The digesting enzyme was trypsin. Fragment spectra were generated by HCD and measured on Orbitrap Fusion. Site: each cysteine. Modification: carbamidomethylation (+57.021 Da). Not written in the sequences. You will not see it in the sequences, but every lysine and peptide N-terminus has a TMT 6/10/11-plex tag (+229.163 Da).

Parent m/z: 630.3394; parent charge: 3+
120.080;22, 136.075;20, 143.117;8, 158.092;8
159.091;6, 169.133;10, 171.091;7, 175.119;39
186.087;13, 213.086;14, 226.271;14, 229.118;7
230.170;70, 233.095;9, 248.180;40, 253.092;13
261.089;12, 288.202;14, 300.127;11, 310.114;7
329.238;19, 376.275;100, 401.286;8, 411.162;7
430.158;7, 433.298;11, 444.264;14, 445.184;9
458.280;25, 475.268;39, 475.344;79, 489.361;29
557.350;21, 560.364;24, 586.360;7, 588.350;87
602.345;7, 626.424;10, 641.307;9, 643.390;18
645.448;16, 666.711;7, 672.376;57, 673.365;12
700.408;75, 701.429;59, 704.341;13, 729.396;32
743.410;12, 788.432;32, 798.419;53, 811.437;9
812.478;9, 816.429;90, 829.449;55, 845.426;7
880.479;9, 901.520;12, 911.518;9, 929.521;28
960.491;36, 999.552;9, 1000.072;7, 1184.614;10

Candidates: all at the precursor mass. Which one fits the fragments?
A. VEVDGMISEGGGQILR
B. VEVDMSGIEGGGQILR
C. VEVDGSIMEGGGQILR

Candidate C, VEVDGSIMEGGGQILR. Series b and y, matched ions: 12 for A, 12 for B and 15 for C.

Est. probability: 0.99
Fragment matches: 158.092 y1-NH3, 175.119 y1, 230.170 tag ion, 288.202 y2, 300.127 internal GGGQ, 329.238 b1, 401.286 y3, 458.280 b2, 557.350 b3, 586.360 y5, 643.390 y6, 672.376 b4, 700.408 y7, 729.396 b5, 788.432 a6, 798.419 b6-H2O, 811.437 y8-H2O, 816.429 b6, 829.449 y8, 901.520 a7, 929.521 b7, 960.491 y9